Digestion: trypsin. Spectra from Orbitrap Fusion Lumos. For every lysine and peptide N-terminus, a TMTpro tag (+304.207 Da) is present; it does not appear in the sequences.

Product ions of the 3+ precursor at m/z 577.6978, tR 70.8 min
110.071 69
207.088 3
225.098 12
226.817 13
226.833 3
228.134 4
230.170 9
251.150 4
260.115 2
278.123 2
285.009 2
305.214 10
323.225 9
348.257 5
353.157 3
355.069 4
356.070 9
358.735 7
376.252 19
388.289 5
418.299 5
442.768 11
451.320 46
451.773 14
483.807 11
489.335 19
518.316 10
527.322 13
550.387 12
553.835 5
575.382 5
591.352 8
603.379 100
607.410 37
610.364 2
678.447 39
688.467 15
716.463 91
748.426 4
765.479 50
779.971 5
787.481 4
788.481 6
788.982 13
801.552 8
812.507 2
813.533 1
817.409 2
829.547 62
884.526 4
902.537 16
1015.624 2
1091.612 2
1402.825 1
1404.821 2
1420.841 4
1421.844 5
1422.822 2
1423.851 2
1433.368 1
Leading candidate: ALNLLHSAGVK
Confidence: very high, 99%
Mods: only the fixed ones; Formula: C66[13C]14H137N17[15N]4O20; Error: +0.9 ppm; Explained intensity: 84%; Bonds covered: 10 of 10; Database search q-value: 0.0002; Precursor neutral mass: 1730.072 Da; Residues whose order the peaks leave open: none
Interpreted peaks: H immonium = 110.071, int(HS-18) = 207.088, int(HS) = 225.098, int(LN) = 228.134, int(LH) = 251.150, whole tag = 305.214, a(1) = 348.257, int(HSAG) = 353.157, b(1) = 376.252, y(6)-18^2 = 442.768, y(1) = 451.320, y(6)^2 = 451.773, b(6)^2 = 483.807, b(2) = 489.335, b(7)-18^2 = 518.316, b(7)^2 = 527.322, y(2) = 550.387, b(8)-18^2 = 553.835, a(3) = 575.382, b(9)^2 = 591.352, b(3) = 603.379, y(3) = 607.410, y(4) = 678.447, a(4) = 688.467, b(4) = 716.463, y(5) = 765.479, a(5) = 801.552, b(5) = 829.547, y(6)-18 = 884.526, y(6) = 902.537, y(7) = 1015.624